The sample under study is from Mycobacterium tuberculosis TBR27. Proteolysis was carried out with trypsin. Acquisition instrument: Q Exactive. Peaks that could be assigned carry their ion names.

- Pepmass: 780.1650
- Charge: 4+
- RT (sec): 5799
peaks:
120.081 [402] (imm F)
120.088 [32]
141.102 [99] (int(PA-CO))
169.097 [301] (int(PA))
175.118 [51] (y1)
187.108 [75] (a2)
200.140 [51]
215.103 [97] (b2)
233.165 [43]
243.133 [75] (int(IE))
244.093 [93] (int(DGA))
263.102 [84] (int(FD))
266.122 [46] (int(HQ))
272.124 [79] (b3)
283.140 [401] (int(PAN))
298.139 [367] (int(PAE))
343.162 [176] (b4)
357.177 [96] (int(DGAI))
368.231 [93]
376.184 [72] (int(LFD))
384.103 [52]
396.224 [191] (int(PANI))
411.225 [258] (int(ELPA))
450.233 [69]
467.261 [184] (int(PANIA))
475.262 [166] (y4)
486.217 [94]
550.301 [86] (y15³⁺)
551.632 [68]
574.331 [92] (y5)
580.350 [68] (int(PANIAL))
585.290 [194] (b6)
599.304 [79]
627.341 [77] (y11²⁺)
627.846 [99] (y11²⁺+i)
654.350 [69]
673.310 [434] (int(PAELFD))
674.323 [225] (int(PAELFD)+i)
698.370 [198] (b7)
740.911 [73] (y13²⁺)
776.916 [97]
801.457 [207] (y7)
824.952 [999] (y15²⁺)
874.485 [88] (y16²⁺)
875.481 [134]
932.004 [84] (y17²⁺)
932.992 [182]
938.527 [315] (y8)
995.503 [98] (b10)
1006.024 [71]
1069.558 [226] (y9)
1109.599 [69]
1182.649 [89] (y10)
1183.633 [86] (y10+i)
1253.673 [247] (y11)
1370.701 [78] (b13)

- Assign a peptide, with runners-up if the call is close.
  {"VDGAIELPAELFDVPANIALMHQVVTAQR": "confident"}

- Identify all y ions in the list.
  y1, y4, y5, y7, y8, y9, y10, y11, y13, y15, y16 and y17.

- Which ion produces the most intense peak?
  Assignment for m/z 824.952: y15²⁺, i.e. the last 15 residues (PANIALMHQVVTAQR), charge 2+.